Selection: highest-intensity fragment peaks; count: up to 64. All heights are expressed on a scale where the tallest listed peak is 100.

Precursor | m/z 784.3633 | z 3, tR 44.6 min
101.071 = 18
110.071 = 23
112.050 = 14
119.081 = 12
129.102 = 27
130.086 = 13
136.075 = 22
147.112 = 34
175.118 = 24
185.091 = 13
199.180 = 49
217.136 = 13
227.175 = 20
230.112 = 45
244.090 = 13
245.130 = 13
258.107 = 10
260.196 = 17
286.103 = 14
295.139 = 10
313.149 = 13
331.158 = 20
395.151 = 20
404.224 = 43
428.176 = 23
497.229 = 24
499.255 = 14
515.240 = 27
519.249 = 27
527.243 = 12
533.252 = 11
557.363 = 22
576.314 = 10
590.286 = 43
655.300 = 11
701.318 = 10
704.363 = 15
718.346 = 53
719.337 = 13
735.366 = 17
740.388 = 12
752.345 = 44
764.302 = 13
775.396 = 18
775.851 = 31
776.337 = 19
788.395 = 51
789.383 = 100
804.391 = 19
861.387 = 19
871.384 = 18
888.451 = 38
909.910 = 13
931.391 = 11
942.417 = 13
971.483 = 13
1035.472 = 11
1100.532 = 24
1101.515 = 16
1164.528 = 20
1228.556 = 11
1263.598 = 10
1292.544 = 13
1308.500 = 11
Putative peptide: TQTTTPSQDVQEM[+15.9949]VAQADTGAR (0.99)
PTMs: oxidation on M13; Chemical formula: C93H155N29O40S; Share of listed intensity explained: 46%; Bonds covered: 13 of 21; From protein: TRAP C4-dicarboxylate transport system permease DctM subunit domain-containing protein (VC_0429, Q9KUT6); Position in protein: 2-23; Observed mass: 2350.068 Da; Stretches of unproven order: T1-Q2, S7-Q11, T19-A21
Peak labels:
175.118  y1
404.224  y4
519.249  y5
590.286  y6
718.346  y7
789.383  y8
888.451  y9
1035.472  y10
1164.528  y11
861.387  y16²⁺
909.910  y17²⁺
230.112  b2
331.158  b3
533.252  b5
701.318  y7-NH3
971.483  y10-CH4SO
1100.532  y11-CH4SO
313.149  b3-H2O
515.240  b5-H2O
942.417  b9-H2O
428.176  int. PSQD
527.243  int. PSQDV
655.300  int. PSQDVQ
101.071  Q immonium

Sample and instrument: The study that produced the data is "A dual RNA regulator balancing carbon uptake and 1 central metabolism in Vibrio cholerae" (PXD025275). Species sampled: Vibrio cholerae O1 biovar El Tor str. N16961. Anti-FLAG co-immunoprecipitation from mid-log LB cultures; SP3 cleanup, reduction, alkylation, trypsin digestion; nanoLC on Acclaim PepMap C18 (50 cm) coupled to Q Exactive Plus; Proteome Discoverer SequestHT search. Sample details: material: cell lysate immunoprecipitate; genotype: wild type with SPA-tagged vcdP over-expression plasmid; treatment: anti-FLAG pull-down; medium: LB; time: mid-log phase. Digestion enzyme: trypsin. The instrument in this experiment was Q Exactive Plus; ions were fragmented by HCD.